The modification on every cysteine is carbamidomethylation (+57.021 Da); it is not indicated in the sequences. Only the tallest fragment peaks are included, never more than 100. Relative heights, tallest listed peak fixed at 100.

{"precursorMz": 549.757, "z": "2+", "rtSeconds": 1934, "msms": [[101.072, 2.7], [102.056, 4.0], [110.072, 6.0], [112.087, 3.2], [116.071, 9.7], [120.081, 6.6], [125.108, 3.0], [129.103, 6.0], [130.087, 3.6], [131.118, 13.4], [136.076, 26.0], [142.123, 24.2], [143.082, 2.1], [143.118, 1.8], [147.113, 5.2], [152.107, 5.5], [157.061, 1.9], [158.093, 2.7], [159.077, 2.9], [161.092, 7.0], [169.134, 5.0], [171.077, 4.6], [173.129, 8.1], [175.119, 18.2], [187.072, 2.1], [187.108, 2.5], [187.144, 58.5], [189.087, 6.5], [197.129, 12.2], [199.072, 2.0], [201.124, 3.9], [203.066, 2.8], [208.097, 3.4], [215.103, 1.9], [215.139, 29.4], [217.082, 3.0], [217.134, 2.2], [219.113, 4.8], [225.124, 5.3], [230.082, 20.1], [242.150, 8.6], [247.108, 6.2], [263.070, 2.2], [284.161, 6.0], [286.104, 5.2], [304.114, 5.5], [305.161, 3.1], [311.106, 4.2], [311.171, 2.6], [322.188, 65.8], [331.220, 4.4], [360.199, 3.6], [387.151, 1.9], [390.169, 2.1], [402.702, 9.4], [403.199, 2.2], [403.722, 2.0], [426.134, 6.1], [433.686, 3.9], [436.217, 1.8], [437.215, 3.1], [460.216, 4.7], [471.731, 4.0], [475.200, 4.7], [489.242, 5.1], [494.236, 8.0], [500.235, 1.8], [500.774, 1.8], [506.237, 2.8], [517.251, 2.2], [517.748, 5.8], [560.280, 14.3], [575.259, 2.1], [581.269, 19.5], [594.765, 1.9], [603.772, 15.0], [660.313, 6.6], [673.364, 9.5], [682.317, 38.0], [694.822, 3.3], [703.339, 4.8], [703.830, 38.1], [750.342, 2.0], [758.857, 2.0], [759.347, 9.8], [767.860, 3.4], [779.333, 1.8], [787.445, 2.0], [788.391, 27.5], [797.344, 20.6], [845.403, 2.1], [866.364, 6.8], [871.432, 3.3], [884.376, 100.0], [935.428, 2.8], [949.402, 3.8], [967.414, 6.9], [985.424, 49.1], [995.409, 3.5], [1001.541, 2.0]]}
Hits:
1. ITSDTSGDFR	0.99
Formula: C45H71N13O19 | Monoisotopic mass: 1097.4989 Da | Organism: Homo sapiens | Order not fixed by the main ion series: none
Labelled peaks:
mz,ion
112.087,imm R-17
120.081,imm F
158.093,y1-17
161.092,int(TS-28)
171.077,int(TS-18)
175.119,y1
187.144,a2
189.087,int(TS)
197.129,b2-18
199.072,int(DT-18)
203.066,int(SD)
215.139,b2
217.082,int(DT)
284.161,b3-18
286.104,int(TSD-18)
304.114,int(TSD)
305.161,y2-17
322.188,y2
390.169,y7-18^2
433.686,y8-18^2
437.215,y3
494.236,y4
500.235,b5-18
581.269,y5
682.317,y6
779.333,y7-18
797.344,y7
866.364,y8-18
884.376,y8
967.414,y9-18
985.424,y9

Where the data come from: Sample: Homo sapiens. Sample details: material: saliva; clinical group: healthy; fraction: 4. Fragmented using HCD.